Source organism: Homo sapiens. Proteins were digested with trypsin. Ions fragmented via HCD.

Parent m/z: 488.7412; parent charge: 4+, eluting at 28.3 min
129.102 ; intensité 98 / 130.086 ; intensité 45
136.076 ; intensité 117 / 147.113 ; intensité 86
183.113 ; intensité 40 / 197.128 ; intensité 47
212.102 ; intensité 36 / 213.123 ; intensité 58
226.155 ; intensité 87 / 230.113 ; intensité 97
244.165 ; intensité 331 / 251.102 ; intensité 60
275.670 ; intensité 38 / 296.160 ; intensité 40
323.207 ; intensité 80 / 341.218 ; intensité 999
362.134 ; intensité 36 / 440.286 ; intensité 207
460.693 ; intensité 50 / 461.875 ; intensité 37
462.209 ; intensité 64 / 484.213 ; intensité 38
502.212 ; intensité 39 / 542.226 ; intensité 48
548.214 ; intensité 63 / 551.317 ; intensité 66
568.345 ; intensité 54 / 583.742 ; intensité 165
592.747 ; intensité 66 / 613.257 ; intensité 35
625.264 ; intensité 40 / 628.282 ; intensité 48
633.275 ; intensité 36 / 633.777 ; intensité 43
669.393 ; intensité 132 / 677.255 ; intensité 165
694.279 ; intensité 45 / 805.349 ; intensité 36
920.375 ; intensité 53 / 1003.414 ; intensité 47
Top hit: DRM(+15.99)EEKDYTVTQVPPK
Assignment confidence: secure, 99%
Modified residues: oxidation on M3
Calculated monoisotopic mass: 1950.9357 Da
Source protein: BTB/POZ domain-containing protein KCTD17 (KCTD17, Q8N5Z5)
Protein's organism: Homo sapiens
Measured neutral mass: 1950.936 Da
Residues whose order the peaks leave open: D1-E4
Fragment annotation:
y1-H2O: 129.10
y1-NH3: 130.09
immonium Y: 136.08
y1: 147.11
int(VP): 197.13
int(TQ-H2O): 212.10
y2-H2O: 226.16
int(TQ): 230.11
y2: 244.17
y3-H2O: 323.21
y3: 341.22
y4: 440.29
b7²⁺: 460.69
b11³⁺: 462.21
b4-CH4SO: 484.21
int(EEKD): 502.21
b8²⁺: 542.23
b4: 548.21
y5-NH3: 551.32
y5: 568.35
b9-H2O²⁺: 583.74
b9²⁺: 592.75
b5-CH4SO: 613.26
b10-H2O²⁺: 633.28
b10-H2O²⁺ isotope: 633.78
y6: 669.39
b5: 677.26
b6: 805.35
b7: 920.38